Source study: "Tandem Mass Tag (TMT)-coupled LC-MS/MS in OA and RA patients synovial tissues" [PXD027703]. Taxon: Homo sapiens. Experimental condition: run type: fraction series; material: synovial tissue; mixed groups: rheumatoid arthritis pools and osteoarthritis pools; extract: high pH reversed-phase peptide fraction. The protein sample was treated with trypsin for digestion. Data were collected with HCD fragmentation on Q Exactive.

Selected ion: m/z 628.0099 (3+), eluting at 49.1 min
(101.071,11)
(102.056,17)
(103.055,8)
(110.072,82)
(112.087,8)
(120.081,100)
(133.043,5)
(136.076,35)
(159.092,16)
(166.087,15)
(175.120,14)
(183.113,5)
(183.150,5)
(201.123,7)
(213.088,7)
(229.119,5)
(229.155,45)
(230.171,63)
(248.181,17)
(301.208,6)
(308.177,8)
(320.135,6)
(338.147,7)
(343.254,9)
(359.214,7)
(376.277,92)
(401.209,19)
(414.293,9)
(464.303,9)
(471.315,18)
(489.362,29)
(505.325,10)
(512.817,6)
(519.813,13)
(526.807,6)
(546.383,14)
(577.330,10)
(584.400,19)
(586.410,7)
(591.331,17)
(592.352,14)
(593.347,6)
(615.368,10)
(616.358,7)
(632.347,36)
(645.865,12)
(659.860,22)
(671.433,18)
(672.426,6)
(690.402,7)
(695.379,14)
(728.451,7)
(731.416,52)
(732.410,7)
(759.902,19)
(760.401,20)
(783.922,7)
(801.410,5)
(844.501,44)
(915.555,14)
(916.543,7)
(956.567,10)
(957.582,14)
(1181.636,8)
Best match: (+229.16)-ALGISPFHEHAEVVF (confident)
PTMs: a TMT 6/10/11-plex tag on the N-terminus
Formula: C86[13C]4H133N20[15N]O23
Calculated mass: 1880.9988 Da
Error: +4.8 ppm
Matched intensity: 41%
Bonds covered: 12 of 14
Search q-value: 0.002
Protein's organism: Homo sapiens
Specificity: one end was not made by the enzyme
Ion assignments:
mz,ion
166.087,y1 +F
301.208,b1 +(+229.16)-A
414.293,b2 +L
471.315,b3 +G
584.400,b4 +I
671.433,b5 +S
915.555,b7 +PF
526.807,b8²⁺ +H
591.331,b9²⁺ +E
659.860,b10²⁺ +H
695.379,b11²⁺ +A
759.902,b12²⁺ +E
320.135,internal EHA-H2O
338.147,internal EHA
102.056,imm(E)
110.072,imm(H)
120.081,imm(F)
230.171,tag ion
760.401,b12²⁺ 13C